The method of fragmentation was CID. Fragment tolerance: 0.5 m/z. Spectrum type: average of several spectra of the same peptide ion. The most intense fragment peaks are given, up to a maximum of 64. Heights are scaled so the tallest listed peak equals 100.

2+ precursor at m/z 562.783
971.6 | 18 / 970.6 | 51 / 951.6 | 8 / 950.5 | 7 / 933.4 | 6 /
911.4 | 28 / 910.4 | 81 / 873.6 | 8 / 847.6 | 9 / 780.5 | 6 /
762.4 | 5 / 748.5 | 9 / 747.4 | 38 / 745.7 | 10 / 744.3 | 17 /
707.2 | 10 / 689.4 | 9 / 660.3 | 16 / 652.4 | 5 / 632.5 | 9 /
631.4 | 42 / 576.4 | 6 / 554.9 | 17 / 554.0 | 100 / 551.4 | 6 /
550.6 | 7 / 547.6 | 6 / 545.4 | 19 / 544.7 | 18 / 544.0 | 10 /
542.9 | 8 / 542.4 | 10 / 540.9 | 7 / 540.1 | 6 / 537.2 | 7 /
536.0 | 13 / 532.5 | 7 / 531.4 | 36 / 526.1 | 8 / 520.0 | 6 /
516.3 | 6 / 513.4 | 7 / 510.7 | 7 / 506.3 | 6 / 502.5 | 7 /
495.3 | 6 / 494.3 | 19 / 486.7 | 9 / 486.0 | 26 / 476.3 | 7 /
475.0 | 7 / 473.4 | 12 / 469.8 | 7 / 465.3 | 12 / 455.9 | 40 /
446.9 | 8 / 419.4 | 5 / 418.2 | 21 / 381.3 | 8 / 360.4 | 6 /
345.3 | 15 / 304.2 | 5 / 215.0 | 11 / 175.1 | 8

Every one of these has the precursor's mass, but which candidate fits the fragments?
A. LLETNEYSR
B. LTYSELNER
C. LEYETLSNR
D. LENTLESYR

Answer: B
How many b and y ions match? 4 for A, 13 for B, 4 for C and 4 for D.

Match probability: 99%
Labelled peaks: 175.1 [y1], 215.0 [b2], 304.2 [y2], 418.2 [y3], 419.4 [y3 isotope], 446.9 [y7-H2O++], 455.9 [y7++], 465.3 [b4], 506.3 [y8++], 513.4 [y4-H2O], 531.4 [y4], 532.5 [y4 isotope], 554.0 [prec-H2O++], 576.4 [b5-H2O], 660.3 [y5], 689.4 [b6-H2O], 747.4 [y6], 748.5 [y6 isotope], 910.4 [y7], 911.4 [y7 isotope], 933.4 [b8-NH3], 950.5 [b8]